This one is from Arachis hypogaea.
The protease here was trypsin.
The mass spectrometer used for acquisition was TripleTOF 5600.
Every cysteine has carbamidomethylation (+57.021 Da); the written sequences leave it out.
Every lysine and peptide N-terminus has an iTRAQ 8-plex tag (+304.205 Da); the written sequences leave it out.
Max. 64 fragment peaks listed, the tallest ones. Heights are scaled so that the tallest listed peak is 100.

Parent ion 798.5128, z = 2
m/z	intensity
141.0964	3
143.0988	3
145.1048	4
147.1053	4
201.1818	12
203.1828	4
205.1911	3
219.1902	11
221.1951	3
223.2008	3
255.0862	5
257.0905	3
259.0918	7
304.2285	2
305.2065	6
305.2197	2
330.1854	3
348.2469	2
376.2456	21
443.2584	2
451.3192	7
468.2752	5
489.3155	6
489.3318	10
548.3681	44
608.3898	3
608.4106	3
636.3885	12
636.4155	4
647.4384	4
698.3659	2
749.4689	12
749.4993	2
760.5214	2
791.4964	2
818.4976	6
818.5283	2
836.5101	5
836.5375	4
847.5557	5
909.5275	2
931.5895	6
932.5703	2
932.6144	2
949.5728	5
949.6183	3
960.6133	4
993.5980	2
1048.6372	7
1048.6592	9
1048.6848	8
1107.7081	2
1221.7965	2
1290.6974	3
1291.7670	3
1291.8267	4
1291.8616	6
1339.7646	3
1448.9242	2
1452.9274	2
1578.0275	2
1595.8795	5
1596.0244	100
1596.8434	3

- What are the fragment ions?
  * 451.3192 = y1
* 548.3681 = y2
* 647.4384 = y3
* 760.5214 = y4
* 847.5557 = y5
* 1107.7081 = y7
* 376.2456 = b1
* 489.3318 = b2
* 749.4993 = b4
* 836.5101 = b5
* 949.6183 = b6
* 1048.6592 = b7
* 818.4976 = b5-H2O
* 931.5895 = b6-H2O
* 608.4106 = a3
* 1596.0244 = parent

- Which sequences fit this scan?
  - ALFLSLVPK | almost certain, 99%